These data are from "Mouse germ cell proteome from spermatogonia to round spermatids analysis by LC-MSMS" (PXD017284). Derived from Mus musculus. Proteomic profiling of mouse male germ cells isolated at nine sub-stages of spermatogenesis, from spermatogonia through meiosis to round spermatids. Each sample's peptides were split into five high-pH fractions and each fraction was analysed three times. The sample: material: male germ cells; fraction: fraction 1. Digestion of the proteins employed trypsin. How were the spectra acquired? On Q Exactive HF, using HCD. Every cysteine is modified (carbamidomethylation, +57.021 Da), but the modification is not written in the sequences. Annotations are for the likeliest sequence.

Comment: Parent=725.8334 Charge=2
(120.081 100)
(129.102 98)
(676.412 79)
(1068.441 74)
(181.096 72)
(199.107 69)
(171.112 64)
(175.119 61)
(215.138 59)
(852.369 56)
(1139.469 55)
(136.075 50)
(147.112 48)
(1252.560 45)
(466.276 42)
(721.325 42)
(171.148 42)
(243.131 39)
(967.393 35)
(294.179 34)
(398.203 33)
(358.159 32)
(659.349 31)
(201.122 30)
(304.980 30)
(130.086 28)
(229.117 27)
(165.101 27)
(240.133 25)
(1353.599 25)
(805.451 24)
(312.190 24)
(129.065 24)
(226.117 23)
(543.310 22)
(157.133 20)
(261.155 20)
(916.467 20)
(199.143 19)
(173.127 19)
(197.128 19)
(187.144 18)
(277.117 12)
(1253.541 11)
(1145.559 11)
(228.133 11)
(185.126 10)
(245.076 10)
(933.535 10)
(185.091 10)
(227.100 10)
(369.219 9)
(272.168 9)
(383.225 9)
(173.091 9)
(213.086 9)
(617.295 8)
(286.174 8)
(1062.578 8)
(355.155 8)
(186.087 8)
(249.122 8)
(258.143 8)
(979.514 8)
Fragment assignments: y1 +R (175.119) | y6 (721.325) | y7 +M (852.369) | y8 +D (967.393) | y9 +T (1068.441) | y10 +A (1139.469) | y11 +L (1252.560) | y12 +T (1353.599) | b2 +PT (199.107) | b3 +L (312.190) | b4 +A (383.225) | b2-H2O (181.096) | b3-H2O (294.179) | a2 (171.112) | int(TLA) (286.174)
Best match: PTLATDMGTMQER 0.99
Precursor mass error: -4.8 ppm | Share of listed intensity explained: 35% | Bond coverage: 8 of 12 | Source protein: ATP synthase F(1) complex catalytic subunit beta, mitochondrial (Atp5f1b, P56480) | Location: 333-345 | Protein's organism: Mus musculus | Measured neutral mass: 1449.652 Da | Specificity: one end was not made by the enzyme | Residues the ladder does not order: G8-E12